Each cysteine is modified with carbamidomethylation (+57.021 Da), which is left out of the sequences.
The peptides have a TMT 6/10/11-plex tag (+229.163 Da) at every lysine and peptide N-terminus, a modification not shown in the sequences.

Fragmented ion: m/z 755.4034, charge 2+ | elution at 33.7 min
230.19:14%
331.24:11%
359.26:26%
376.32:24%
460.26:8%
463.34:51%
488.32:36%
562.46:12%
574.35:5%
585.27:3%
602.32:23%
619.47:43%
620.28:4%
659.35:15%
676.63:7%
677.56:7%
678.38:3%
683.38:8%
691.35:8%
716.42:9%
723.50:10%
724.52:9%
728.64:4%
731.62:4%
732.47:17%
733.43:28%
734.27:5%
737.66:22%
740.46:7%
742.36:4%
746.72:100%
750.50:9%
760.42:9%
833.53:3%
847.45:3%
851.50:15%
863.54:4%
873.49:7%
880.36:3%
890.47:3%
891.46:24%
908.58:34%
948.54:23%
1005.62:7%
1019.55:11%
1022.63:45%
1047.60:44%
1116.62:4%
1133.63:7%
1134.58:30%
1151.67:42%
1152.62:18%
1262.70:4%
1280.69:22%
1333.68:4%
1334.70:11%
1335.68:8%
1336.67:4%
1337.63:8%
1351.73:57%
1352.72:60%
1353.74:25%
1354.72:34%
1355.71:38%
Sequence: EENGTMGVSK
Conf.: 0.99
Theoretical neutral mass: 1508.7910 Da | Error: +0.8 ppm | Explained intensity: 66% | Backbone bonds with an ion: 9 of 9 | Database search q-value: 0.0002 | Protein: THO complex subunit 2 (THOC2, Q8NI27) | Position in protein: 1502-1511
Peak identities: 331.24 a1 | 359.26 b1 | 376.32 y1 | 460.26 a2 | 463.34 y2 | 488.32 b2 | 562.46 y3 | 574.35 a3 | 585.27 b3-NH3 | 602.32 b3 | 619.47 y4 | 620.28 y4 isotope | 659.35 b4 | 732.47 y5-H2O or a5 | 733.43 y5-NH3 | 734.27 y5-NH3 isotope | 742.36 b5-H2O | 746.72 precursor-H2O++ | 750.50 y5 | 760.42 b5 | 833.53 y6-H2O | 851.50 y6 | 863.54 a6 | 873.49 b6-H2O | 890.47 y7-H2O | 891.46 b6 | 908.58 y7 | 948.54 b7 | 1005.62 y8-NH3 | 1019.55 a8 | 1022.63 y8 | 1047.60 b8 | 1116.62 b9-H2O | 1133.63 y9-H2O | 1134.58 b9 | 1151.67 y9 | 1152.62 y9 isotope

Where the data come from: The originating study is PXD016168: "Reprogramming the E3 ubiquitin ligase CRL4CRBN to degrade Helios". The sample comes from Homo sapiens. Experimental condition: run type: fraction series; strain: Jurkat; material: cells; health: T-cell acute lymphoblastic leukemia cell line; time: 4 hours; tmt channels: vehicle (DMSO) x3, ALV1 1 µM, ALV2 1 µM; fraction: 24. The proteins were cleaved with trypsin. Spectra were acquired by CID fragmentation; the instrument was Orbitrap Fusion Lumos. Fragments were measured at unit resolution, so match them within 0.5 m/z.